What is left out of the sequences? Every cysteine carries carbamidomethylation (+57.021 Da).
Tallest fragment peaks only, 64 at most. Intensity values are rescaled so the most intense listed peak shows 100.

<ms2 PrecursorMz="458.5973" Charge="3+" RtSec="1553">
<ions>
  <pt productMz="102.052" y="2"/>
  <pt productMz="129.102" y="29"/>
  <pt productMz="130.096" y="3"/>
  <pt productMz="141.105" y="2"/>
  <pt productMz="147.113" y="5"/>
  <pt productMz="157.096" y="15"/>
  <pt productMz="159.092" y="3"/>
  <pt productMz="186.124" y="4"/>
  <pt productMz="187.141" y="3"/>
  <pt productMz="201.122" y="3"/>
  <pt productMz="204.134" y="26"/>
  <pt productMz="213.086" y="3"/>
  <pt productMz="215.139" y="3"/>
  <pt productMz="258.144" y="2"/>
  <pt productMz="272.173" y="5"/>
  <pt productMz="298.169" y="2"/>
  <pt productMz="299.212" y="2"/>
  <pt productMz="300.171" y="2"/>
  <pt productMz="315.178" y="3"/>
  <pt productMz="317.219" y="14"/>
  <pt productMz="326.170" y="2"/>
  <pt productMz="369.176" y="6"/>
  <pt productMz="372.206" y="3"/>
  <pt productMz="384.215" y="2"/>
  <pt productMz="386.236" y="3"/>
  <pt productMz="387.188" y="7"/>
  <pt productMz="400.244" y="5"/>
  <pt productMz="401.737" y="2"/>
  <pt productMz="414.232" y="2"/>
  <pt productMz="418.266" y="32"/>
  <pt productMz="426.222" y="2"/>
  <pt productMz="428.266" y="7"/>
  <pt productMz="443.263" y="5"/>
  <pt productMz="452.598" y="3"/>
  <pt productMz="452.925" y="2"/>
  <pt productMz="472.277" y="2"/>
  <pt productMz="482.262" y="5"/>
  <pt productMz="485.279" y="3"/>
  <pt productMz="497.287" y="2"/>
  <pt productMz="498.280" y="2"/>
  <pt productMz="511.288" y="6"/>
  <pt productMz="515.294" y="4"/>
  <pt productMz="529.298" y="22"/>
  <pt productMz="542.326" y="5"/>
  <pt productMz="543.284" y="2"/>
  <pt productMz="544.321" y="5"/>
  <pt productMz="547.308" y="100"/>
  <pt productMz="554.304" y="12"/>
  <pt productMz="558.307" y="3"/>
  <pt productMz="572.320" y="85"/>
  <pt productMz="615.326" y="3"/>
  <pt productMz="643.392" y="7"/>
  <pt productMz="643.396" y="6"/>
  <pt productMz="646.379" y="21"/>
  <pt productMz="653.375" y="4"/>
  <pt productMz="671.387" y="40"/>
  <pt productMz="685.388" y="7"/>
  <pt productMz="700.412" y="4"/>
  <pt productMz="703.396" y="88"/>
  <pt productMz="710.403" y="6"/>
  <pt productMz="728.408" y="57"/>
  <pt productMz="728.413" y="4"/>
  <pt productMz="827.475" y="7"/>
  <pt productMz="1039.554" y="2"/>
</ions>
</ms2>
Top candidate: KWISGVGVETIGK (99%)
Mods: none
Chemical formula: C63H104N16O18
Monoisotopic mass: 1372.7715 Da
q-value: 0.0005
From protein: Ribulose bisphosphate carboxylase/oxygenase activase, chloroplastic (LOC101512000, A0A1S2YDB4)
Peak labels: 547.308 -> y5, 703.396 -> y7, 572.320 -> b5, 728.408 -> b7, 671.387 -> b6, 418.266 -> y4, 129.102 -> y1-H2O, 204.134 -> y2, 646.379 -> y6, 157.096 -> internal GV, 317.219 -> y3, 554.304 -> b5-H2O, 827.475 -> b8, 387.188 -> internal GVET, 428.266 -> b3, 643.392 -> a6, 685.388 -> y7-H2O, 710.403 -> b7-H2O, 147.113 -> y1, 544.321 -> a5, 653.375 -> b6-H2O, 700.412 -> a7, 186.124 -> y2-H2O, 515.294 -> b4, 201.122 -> y4-NH3 2+, 159.092 -> W immonium, 215.139 -> internal TI, 315.178 -> b2, 452.598 -> prec-H2O 3+, 452.925 -> prec-NH3 3+, 497.287 -> b4-H2O, 401.737 -> y8 2+, 1039.554 -> b10-H2O, 300.171 -> internal WI, 258.144 -> internal ISG

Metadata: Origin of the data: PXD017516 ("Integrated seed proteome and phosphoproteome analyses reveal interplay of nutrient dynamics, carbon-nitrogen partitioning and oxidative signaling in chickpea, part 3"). Source organism: Cicer arietinum. Protein cleavage by trypsin. The peptides were measured on TripleTOF 6600.